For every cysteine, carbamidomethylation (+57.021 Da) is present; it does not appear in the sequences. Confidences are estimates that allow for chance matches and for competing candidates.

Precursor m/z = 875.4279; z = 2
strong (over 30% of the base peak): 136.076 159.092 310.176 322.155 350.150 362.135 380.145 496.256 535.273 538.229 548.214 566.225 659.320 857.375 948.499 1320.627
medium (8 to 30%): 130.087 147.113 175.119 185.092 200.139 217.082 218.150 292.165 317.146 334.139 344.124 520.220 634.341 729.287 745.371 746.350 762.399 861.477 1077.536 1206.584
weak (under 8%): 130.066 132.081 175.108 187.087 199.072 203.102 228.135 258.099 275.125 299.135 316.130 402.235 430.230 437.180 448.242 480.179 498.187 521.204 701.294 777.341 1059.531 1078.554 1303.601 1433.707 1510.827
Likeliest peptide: TTNLNEESVQVSTEAK
Conf.: confident, 99%
Mods: none | Calculated mass: 1748.8428 Da | Precursor mass error: -0.9 ppm | From protein: peptidylprolyl isomerase (KK1_023803, A0A151TK87) | Neutral mass: 1748.841 Da | Order not fixed by the main ion series: S8-V9, T13-E14
Peaks accounted for:
y1-17	130.087
y1	147.113
a2	175.108
b2-18	185.092
y2-18	200.139
b2	203.102
y2	218.150
b3-18	299.135
b3	317.146
a4	402.235
b4	430.230
y4	448.242
y5	535.273
y6	634.341
y7-17	745.371
y7	762.399
y9	948.499
y10-18	1059.531
y10	1077.536
y11	1206.584
y12-17	1303.601
y12	1320.627
y13	1433.707

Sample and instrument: In terms of species, the sample is from Cajanus cajan. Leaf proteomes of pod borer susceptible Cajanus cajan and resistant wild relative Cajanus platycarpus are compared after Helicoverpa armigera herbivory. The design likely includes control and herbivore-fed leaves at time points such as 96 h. Experimental condition: material: leaf. Enzyme used for proteolysis: trypsin. Tandem mass spectra were obtained on Q Exactive HF.